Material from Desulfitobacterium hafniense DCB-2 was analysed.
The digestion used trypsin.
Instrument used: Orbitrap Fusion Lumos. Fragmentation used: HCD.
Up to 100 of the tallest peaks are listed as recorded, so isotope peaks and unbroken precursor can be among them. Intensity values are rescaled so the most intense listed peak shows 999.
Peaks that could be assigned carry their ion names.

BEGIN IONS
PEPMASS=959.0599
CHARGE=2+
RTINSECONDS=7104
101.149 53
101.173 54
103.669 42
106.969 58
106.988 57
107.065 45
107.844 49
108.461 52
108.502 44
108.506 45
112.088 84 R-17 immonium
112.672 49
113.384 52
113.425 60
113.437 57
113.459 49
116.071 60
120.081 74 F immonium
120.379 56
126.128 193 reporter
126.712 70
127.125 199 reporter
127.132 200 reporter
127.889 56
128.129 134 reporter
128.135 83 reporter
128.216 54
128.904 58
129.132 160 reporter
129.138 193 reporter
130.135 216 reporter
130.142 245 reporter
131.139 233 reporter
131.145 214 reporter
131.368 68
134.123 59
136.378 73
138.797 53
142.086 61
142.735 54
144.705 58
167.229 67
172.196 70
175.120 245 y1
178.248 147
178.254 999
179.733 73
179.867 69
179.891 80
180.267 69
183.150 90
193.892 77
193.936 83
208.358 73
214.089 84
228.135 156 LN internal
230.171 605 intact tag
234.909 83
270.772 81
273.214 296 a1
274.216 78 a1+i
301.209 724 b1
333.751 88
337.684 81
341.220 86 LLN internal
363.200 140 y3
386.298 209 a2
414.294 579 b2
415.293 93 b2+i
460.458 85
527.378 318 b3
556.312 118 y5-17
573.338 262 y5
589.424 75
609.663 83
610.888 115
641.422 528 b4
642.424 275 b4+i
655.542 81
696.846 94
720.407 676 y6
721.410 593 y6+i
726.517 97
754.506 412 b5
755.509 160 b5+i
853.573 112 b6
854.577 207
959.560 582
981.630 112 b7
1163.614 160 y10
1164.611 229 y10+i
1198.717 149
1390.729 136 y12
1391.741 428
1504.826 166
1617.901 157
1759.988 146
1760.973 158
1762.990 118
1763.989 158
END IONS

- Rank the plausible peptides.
  [+229.1629]-ALLNIVQTDFPITSR
Est. probability: 0.99

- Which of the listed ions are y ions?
  y1, y3, y5, y6, y10 and y12.